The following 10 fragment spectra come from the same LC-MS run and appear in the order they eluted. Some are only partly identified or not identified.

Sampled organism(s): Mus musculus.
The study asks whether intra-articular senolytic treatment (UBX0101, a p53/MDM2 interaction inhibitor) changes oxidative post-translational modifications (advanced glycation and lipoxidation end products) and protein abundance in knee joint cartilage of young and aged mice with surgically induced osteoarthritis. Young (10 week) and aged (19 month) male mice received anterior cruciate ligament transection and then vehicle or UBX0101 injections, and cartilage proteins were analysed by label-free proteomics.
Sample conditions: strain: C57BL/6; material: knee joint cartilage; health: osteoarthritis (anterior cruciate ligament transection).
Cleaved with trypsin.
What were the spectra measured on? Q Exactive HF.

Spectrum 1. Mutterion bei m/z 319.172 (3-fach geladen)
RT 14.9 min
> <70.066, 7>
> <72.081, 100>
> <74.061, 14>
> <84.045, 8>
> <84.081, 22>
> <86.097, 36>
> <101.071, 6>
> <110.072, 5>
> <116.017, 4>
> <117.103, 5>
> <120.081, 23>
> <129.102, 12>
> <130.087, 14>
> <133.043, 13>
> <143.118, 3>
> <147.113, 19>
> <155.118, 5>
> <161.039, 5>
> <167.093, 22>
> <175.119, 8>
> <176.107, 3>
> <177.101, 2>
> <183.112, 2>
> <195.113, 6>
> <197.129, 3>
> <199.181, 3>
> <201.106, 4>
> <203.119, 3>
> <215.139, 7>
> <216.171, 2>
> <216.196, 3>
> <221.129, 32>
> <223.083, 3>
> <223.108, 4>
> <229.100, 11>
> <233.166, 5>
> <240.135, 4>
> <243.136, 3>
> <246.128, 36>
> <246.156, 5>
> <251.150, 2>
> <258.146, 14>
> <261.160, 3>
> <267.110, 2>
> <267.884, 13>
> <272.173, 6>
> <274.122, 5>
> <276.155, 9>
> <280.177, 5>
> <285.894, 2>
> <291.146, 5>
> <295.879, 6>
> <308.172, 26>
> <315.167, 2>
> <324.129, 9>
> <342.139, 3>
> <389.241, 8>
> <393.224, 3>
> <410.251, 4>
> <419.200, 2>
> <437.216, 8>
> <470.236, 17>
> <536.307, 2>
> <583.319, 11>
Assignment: VC[+57.0215]LLH[+57.0215]EK 30%
Ions assigned:
immonium V 72.081
y1 2+ 74.061
immonium E-H2O 84.045
immonium K-NH3 84.081
immonium L/I 86.097
immonium H 110.072
y1-H2O 129.102
y1-NH3 130.087
immonium C(cam) 133.043
y1 147.113
y4 3+ 195.113
y2-H2O 258.146
y2 276.155
LH[+57.0215]E internal 437.216
y3 470.236
y4 583.319

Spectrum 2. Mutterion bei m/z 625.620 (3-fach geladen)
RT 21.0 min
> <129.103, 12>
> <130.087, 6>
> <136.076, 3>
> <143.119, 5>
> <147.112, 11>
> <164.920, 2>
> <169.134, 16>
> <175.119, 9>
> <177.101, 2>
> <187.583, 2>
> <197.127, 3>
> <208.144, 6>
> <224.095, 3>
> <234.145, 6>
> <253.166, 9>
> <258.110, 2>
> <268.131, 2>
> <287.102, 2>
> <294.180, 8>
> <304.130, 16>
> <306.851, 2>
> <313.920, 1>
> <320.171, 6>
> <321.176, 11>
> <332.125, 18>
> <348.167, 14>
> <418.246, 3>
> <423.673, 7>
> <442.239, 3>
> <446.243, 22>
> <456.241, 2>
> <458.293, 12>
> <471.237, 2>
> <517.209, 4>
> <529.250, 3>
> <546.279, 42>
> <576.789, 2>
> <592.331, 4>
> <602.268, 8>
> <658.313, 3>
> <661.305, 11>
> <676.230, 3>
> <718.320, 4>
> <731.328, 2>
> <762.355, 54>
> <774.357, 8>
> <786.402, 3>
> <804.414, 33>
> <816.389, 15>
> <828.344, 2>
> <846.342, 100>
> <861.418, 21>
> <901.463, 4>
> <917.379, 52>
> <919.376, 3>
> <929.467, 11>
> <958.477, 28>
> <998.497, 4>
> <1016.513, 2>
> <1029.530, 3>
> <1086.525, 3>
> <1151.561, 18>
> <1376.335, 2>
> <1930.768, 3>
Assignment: [+57.0215]-LRDC[+57.0215]EDAPVTDSHFR 50% or LRD[+57.0215]C[+57.0215]EDAPVTDSHFR 20%
Ions assigned, taking the likeliest candidate:
a1 143.119
PV-CO internal 169.134
y1 175.119
PV internal 197.127
b6 2+ 423.673
b3 442.239
y4-NH3 529.250
y4 546.279
b4 602.268
y5 661.305
b5 731.328
y6 762.355
b6-H2O 828.344
b6 846.342
y7 861.418
b7 917.379
y8 958.477
y9 1029.530

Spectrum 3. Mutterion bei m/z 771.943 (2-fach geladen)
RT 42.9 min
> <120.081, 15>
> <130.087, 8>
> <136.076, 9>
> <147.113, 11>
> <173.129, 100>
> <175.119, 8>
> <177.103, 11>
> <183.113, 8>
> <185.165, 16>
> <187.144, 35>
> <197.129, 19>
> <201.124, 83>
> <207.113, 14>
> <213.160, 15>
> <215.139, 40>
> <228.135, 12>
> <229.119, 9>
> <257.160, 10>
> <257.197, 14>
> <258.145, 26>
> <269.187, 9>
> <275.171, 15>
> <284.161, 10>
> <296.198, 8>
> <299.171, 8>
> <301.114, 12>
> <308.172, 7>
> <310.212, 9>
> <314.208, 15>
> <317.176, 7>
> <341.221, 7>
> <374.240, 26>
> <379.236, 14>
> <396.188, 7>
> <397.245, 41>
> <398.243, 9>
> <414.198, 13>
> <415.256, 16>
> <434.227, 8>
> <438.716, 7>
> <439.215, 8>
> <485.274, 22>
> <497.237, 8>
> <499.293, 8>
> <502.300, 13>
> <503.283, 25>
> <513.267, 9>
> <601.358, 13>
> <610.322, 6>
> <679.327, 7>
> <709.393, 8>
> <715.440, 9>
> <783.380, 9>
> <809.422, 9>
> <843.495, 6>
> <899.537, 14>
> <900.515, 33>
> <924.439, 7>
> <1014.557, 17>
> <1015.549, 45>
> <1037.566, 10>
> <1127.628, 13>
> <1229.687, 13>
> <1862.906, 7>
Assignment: SIITLDGGALVQ[+0.9840]VQK 65%
Ions assigned:
y1-NH3 130.087
y1 147.113
a2 173.129
b2-H2O 183.113
LV-CO internal 185.165
IT-CO internal 187.144
IT-H2O internal 197.129
b2 201.124
LV internal 213.160
IT internal 215.139
VQ internal 228.135
LD internal 229.119
y2-H2O 257.160
y2-NH3 258.145
y2 275.171
b3-H2O 296.198
GGAL internal 299.171
DGGA internal 301.114
b3 314.208
GALV internal 341.221
y3 374.240
b4-H2O 397.245
b4 415.256
y4-H2O 485.274
y4 503.283
y6 715.440
y8 843.495
y9 900.515
y10 1015.549
y12 1229.687

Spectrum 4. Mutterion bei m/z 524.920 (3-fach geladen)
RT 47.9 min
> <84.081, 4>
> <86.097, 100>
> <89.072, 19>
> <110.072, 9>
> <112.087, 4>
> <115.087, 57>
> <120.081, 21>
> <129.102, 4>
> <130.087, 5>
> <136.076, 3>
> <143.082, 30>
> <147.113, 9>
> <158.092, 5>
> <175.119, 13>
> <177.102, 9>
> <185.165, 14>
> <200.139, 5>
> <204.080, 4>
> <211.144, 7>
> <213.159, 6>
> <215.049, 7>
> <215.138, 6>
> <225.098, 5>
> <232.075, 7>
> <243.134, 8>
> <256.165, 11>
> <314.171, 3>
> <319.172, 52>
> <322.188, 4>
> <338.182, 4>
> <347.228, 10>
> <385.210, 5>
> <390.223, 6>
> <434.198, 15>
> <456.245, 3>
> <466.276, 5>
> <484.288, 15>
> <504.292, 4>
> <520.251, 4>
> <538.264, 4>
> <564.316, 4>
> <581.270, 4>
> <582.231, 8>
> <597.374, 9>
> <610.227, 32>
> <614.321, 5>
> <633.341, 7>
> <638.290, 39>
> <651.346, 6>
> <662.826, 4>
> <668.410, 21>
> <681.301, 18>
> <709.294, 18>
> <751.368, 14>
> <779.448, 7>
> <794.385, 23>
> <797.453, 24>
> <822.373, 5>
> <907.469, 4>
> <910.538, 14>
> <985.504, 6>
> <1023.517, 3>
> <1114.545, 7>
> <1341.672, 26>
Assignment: AC[+57.0215]NLEVILGFDGSR, carrying a sodium ion in place of a proton (+21.982 Da) at an undetermined site 90%
Ions assigned:
immonium L/I 86.097
immonium R-NH3 112.087
immonium F 120.081
y1-NH3 158.092
y1 175.119
VI-CO internal 185.165
a2 204.080
VI internal 213.159
b2 232.075
y3 319.172
y4 434.198
y5 581.270
a5 582.231
b5 610.227
y11 2+ 614.321
y6 638.290
y12-NH3 2+ 662.826
a6 681.301
b6 709.294
y7 751.368
a7 794.385
b7 822.373
y10 1114.545
y12 1341.672

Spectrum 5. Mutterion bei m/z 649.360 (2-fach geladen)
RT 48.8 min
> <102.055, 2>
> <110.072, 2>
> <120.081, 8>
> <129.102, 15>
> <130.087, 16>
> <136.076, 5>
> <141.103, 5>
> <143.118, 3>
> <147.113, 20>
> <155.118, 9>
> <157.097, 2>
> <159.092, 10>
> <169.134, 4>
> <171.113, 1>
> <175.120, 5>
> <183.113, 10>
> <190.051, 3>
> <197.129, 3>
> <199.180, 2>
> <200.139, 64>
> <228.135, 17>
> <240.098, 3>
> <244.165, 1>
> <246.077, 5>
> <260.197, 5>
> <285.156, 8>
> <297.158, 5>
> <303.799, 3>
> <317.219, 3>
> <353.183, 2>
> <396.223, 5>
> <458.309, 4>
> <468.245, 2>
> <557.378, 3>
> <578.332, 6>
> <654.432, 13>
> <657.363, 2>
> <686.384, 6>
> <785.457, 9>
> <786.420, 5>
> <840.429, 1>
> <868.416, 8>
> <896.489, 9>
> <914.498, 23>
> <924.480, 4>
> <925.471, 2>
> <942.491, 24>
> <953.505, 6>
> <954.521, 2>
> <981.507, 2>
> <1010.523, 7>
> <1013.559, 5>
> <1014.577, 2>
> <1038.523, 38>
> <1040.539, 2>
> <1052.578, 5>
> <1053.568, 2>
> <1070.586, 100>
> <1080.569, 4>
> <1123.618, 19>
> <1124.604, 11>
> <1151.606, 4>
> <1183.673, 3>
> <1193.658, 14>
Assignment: not identified

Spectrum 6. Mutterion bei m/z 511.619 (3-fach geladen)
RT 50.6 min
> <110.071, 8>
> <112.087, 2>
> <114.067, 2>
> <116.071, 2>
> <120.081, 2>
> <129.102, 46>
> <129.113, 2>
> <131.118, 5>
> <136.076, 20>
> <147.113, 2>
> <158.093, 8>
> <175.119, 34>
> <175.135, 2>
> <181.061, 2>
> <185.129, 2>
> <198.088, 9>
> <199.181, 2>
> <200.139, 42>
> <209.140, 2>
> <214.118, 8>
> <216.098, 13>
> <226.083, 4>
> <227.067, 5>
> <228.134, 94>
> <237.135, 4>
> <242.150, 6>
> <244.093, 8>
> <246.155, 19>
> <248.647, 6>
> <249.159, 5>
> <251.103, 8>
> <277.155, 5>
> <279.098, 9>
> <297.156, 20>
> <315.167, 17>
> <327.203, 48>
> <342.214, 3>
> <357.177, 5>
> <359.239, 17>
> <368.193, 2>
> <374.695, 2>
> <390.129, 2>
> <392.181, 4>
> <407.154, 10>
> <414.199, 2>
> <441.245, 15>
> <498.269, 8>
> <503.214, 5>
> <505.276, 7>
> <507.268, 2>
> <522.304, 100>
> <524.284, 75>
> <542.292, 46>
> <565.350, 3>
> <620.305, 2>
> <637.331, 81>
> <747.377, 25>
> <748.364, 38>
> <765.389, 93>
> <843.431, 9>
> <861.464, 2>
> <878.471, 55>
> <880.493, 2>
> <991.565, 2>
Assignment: [+57.0215]-VAVNTLLQDYLAR 75%
Ions assigned:
immonium R-NH3 112.087
a1 129.102
immonium R 129.113
immonium Y 136.076
y1-NH3 158.093
y1 175.119
LA internal 185.129
NT-H2O internal 198.088
a2 200.139
VN internal 214.118
NT internal 216.098
b2 228.134
LQ internal 242.150
QD internal 244.093
y2 246.155
YL-CO internal 249.159
DY-CO internal 251.103
YL internal 277.155
DY internal 279.098
VNT-H2O internal 297.156
VNT internal 315.167
b3 327.203
y3-NH3 342.214
LQD internal 357.177
y3 359.239
DYL internal 392.181
QDY internal 407.154
b4 441.245
y4-NH3 505.276
y4 522.304
b5-H2O 524.284
b5 542.292
y5-NH3 620.305
y5 637.331
y6-H2O 747.377
y6-NH3 748.364
y6 765.389
y7 878.471
y8 991.565

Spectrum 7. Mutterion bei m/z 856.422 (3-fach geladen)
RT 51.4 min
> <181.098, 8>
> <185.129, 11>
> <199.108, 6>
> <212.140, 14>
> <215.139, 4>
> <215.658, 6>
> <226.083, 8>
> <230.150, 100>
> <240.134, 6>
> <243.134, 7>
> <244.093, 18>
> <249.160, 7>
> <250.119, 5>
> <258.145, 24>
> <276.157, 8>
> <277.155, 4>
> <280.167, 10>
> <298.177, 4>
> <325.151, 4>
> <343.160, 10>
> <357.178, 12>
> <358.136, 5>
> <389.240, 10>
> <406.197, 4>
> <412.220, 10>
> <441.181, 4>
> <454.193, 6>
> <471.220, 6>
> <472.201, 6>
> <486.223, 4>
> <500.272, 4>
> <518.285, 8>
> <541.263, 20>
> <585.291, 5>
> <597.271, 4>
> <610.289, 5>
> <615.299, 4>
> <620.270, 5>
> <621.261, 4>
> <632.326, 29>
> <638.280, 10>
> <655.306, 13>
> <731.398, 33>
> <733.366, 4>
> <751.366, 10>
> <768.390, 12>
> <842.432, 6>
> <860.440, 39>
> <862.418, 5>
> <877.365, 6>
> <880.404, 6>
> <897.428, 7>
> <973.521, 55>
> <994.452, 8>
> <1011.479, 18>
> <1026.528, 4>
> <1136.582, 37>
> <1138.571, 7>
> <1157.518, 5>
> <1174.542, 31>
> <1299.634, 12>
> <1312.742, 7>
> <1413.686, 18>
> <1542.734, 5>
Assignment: [+57.0215]-SIPTVNENLENYYLEVNELEK 60%
Ions assigned:
PT-H2O internal 181.098
PT internal 199.108
LE-CO internal 215.139
NE-H2O internal 226.083
a2 230.150
b2-H2O 240.134
LE internal 243.134
NE internal 244.093
YL-CO internal 249.160
b2 258.145
y2 276.157
YL internal 277.155
PTV-H2O internal 280.167
PTV internal 298.177
VNE-H2O internal 325.151
VNE internal 343.160
ENL internal 357.178
NEN internal 358.136
y3 389.240
YLE internal 406.197
PTVN internal 412.220
NYY internal 441.181
NENL internal 471.220
EVNE internal 472.201
ENLE internal 486.223
y4-H2O 500.272
y4 518.285
PTVNE internal 541.263
y5-NH3 615.299
y5 632.326
PTVNEN internal 655.306
y6 731.398
y7-H2O 842.432
y7 860.440
y8 973.521
y9 1136.582
y10 1299.634
y11 1413.686
y12 1542.734

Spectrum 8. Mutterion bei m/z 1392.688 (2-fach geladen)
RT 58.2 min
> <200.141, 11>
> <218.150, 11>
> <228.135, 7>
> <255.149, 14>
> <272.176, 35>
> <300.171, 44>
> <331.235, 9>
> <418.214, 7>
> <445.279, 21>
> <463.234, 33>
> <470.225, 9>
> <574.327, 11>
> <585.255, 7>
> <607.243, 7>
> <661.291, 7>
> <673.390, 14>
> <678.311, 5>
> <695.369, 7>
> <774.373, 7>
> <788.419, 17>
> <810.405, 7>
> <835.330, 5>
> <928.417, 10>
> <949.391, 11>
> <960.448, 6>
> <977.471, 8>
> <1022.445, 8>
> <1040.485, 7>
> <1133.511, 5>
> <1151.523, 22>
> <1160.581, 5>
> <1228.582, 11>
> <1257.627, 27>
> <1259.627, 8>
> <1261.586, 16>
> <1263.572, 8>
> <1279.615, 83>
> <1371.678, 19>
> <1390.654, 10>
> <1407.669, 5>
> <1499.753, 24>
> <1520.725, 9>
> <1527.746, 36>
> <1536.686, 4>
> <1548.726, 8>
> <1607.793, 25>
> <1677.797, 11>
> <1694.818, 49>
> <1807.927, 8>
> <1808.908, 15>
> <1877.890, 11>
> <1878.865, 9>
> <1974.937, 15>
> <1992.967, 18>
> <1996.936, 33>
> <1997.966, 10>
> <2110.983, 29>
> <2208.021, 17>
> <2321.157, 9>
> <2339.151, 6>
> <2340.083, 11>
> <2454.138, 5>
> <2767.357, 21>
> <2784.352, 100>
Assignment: WLYLSENALSSLQPGSLDDVENLAK with a sodium ion in place of a proton (+21.982 Da); the site is not settled 90%
Ions assigned:
y2-H2O 200.141
y2 218.150
NL internal 228.135
a2 272.176
b2 300.171
y3 331.235
y4 445.279
b3 463.234
y5 574.327
y6 673.390
b6-H2O 774.373
y7 788.419
b8-NH3 960.448
b8 977.471
b10-NH3 1160.581
y12-H2O 1261.586
y12 1279.615
y13-NH3 1390.654
y13 1407.669
y15 1607.793
y16-NH3 1677.797
y16 1694.818
y17 1807.927
y19 1992.967
b18 1996.936
b21 2340.083
b22 2454.138

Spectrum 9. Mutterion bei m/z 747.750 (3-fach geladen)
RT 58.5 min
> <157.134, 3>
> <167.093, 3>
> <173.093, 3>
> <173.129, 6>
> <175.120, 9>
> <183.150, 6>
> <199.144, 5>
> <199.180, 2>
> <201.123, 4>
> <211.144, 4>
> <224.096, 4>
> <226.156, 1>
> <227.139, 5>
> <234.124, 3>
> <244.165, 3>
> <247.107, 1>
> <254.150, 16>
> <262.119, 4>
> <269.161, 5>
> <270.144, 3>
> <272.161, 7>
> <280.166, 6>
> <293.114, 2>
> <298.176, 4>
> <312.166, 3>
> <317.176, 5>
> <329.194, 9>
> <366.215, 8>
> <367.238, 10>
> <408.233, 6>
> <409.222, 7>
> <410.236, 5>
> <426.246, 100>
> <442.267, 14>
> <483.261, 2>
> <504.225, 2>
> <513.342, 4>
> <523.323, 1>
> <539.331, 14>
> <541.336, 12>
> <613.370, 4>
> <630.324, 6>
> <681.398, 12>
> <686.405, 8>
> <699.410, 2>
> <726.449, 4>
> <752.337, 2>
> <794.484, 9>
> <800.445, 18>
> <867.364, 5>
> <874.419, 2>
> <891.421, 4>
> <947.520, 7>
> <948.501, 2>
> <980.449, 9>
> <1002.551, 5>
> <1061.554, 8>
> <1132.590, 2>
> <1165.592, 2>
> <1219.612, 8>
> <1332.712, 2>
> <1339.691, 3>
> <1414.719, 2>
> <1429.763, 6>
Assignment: [+57.0215]-LTLGVGTLPLSANFNFIPPGR 75%
Ions assigned:
LS-CO internal 173.129
y1 175.120
LP-CO internal 183.150
LS internal 201.123
LP internal 211.144
NF-CO internal 234.124
a2 244.165
b2-H2O 254.150
NF internal 262.119
b2 272.161
PLS-H2O internal 280.166
PLS internal 298.176
y3-NH3 312.166
y3 329.194
b3-H2O 367.238
y4-H2O 408.233
y4-NH3 409.222
y4 426.246
b4 442.267
PLSAN internal 483.261
a5 513.342
b5-H2O 523.323
y5 539.331
b5 541.336
PLSANF internal 630.324
b7-H2O 681.398
y6 686.405
b7 699.410
b8-H2O 794.484
y7 800.445
y8 947.520
y9 1061.554
y10 1132.590
y11 1219.612
y12 1332.712
y13 1429.763

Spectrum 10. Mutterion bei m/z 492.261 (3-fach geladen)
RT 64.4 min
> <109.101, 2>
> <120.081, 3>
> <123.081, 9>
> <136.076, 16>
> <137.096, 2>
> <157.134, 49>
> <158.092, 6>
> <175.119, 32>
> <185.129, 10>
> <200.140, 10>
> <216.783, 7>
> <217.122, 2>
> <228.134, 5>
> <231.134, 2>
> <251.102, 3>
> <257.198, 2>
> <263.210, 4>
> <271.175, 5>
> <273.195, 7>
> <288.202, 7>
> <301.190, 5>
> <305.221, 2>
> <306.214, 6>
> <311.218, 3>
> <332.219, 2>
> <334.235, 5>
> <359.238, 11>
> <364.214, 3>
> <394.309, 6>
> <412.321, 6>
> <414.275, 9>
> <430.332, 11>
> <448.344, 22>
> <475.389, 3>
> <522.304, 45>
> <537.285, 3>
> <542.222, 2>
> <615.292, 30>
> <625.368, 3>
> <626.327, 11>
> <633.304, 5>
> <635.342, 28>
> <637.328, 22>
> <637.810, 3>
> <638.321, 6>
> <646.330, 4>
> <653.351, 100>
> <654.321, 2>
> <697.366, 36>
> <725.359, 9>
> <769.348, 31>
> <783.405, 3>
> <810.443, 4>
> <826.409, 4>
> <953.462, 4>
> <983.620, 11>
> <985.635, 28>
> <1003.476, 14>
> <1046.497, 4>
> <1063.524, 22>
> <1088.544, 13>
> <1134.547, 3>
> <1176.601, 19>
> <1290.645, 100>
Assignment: no reliable match